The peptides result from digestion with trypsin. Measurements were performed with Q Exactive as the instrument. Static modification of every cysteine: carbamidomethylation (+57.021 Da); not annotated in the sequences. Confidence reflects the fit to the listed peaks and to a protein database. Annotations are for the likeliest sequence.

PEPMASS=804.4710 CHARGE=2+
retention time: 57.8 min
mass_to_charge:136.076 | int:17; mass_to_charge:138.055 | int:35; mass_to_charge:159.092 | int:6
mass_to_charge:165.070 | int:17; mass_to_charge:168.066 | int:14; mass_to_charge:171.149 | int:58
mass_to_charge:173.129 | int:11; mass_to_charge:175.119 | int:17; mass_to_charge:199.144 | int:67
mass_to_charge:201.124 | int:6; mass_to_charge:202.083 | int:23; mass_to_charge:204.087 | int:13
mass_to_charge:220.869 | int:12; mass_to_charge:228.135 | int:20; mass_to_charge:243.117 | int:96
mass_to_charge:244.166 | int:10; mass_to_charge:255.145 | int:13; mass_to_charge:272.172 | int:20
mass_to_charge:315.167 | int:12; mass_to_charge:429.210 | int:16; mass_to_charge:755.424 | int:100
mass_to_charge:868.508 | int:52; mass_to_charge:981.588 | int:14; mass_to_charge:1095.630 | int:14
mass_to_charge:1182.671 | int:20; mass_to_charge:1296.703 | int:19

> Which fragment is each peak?
175.119 y1 | 272.172 y2 | 755.424 y6 | 868.508 y7 | 981.588 y8 | 1095.630 y9 | 1182.671 y10 | 1296.703 y11 | 199.144 b2 | 255.145 y2-NH3 | 171.149 a2 | 202.083 int NS | 228.135 int IN | 315.167 int INS | 429.210 int INSN

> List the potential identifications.
1. VVINSNILPICLPR, secure

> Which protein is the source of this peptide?
Complement C1s subcomponent (MASP2, F6YAM5), residues 543 to 556.

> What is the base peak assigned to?
Peak at m/z 755.424, assigned y6: the last 6 residues (PICLPR), charge 1+.

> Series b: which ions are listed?
b2.